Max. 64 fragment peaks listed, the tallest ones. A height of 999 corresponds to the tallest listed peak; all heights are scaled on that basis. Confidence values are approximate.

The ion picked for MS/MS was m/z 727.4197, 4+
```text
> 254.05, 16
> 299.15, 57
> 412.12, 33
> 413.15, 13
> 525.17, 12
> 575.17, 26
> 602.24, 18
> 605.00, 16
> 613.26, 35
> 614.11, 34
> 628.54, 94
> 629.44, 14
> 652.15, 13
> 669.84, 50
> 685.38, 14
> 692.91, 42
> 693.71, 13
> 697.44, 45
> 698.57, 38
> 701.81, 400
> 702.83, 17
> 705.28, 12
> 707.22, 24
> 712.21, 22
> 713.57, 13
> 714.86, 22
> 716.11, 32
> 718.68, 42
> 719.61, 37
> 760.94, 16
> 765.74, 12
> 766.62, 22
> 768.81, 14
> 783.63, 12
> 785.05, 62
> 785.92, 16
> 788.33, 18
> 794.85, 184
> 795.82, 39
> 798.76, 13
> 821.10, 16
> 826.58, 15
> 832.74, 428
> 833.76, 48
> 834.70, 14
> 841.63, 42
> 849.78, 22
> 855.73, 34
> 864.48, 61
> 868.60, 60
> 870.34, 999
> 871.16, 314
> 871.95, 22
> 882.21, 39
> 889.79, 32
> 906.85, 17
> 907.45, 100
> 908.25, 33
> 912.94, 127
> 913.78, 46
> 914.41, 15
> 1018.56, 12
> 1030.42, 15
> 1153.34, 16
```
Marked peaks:
y23^3+ 870.34
y22^3+ or y15-H2O^2+ 832.74
y21^3+ 794.85
y24^3+ 912.94
y11^2+ 628.54
y14^2+ 785.05
b2 299.15
a6 697.44
y15^2+ 841.63
b3 412.12
b3 iso1 413.15
Possible peptides:
1. [+57.0215]-LQILSLRDNDLISLPKEIGELTQLK (confidence 0.80)
2. none of these (confidence 0.20)

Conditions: The digestion used trypsin. Fragment ions were generated by CID. Low-resolution MS/MS; allow 0.5 m/z on fragment masses.